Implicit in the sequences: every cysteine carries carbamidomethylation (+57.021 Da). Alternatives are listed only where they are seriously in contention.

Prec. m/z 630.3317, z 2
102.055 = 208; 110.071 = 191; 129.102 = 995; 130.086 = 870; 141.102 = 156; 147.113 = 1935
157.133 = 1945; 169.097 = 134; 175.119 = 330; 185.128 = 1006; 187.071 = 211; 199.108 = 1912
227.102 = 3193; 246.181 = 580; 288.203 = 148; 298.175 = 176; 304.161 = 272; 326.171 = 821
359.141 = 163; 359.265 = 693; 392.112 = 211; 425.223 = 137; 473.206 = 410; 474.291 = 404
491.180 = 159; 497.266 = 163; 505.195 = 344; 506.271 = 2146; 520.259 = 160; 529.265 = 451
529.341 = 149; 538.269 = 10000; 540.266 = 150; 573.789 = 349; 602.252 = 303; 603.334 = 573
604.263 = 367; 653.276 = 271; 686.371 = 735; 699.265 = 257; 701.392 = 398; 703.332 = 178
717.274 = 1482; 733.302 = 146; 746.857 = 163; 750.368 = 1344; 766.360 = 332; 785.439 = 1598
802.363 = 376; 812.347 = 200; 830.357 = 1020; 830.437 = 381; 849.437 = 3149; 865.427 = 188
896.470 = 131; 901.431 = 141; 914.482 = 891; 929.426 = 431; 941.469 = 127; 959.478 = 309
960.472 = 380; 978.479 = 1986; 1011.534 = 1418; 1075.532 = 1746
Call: LAPEVM[+15.9949]EDLVK
Confidence: 99%
Modifications: oxidation on M6
Monoisotopic mass: 1258.6479 Da
Share of listed intensity explained: 86%
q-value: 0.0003
From protein: Visinin-like protein 1 (VSNL1, P62760)
Protein's organism: Homo sapiens
Residues the ladder does not order: none
Peak labels:
  102.055 imm. E
  129.102 y1-H2O
  130.086 y1-NH3
  141.102 int(AP-CO)
  147.113 y1
  157.133 a2
  169.097 int(AP)
  185.128 b2
  199.108 int(PE-CO)
  227.102 int(PE)
  246.181 y2
  326.171 int(PEV)
  359.265 y3
  392.112 int(M[+15.9949]ED)
  425.223 y7(2+)
  473.206 int(PEVM[+15.9949])
  474.291 y4
  491.180 int(VM[+15.9949]ED)
  505.195 int(EVM[+15.9949]E)
  506.271 y9-CH4SO(2+)
  529.265 y9-H2O(2+)
  538.269 y9(2+)
  573.789 y10(2+)
  602.252 int(PEVM[+15.9949]E)
  603.334 y5
  686.371 y6-CH4SO
  717.274 int(PEVM[+15.9949]ED)
  750.368 y6
  785.439 y7-CH4SO
  849.437 y7
  914.482 y8-CH4SO
  960.472 y8-H2O
  978.479 y8
  1011.534 y9-CH4SO
  1075.532 y9
Probably mixed in: EGLEEGDQILR (2+), giving y1 175.119, b2 187.071, y2 288.203, y4 529.341, y6 701.392, y7 830.437, y8 959.478

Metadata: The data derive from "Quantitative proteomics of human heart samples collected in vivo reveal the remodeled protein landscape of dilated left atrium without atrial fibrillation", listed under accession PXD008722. The sample originates from Homo sapiens. Sample details: material: right atrium biopsy; clinical group: mitral valve regurgitation; fraction: 8. The proteins underwent trypsin digestion. Acquired on Q Exactive with HCD.